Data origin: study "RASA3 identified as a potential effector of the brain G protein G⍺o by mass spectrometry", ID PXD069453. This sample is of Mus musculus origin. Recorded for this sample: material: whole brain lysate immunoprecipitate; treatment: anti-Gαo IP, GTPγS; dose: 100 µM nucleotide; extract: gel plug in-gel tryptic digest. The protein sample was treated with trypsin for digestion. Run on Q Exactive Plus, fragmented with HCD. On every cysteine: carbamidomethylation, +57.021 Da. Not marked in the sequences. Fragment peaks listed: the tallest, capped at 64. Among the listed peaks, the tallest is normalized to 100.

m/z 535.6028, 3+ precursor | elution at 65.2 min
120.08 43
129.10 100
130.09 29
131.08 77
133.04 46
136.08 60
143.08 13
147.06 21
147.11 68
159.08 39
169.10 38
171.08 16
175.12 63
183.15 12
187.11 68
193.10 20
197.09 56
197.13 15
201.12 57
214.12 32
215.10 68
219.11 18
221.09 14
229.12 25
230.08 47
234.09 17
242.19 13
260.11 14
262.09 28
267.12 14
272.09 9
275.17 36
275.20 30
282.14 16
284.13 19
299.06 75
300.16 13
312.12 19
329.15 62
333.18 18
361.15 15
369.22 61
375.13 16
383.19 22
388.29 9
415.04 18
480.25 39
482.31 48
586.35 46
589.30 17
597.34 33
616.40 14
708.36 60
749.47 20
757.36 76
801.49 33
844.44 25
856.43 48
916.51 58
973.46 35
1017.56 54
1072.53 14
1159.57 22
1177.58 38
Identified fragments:
m/z 129.10: y1-H2O
m/z 130.09: y1-NH3
m/z 133.04: imm. C(cam)
m/z 147.11: y1
m/z 197.09: b2-NH3
m/z 214.12: b2
m/z 275.20: y2
m/z 312.12: b3-NH3
m/z 329.15: b3
m/z 361.15: internal VCT
m/z 375.13: internal DVC
m/z 388.29: y3
m/z 589.30: y10++
m/z 616.40: y5
m/z 801.49: y7
m/z 916.51: y8
m/z 1017.56: y9
m/z 1159.57: y10-H2O
m/z 1177.58: y10
Proposed peptides:
* VNDVCTN[Deamidated]GQDLIKK (98%)
Modified residues: deamidation on N7; Elemental formula: C66H113N19O25S; Precursor error: -0.6 ppm; Explained intensity: 32%; Bonds covered: 10 of 13; Organism: Mus musculus; Neutral mass: 1603.787 Da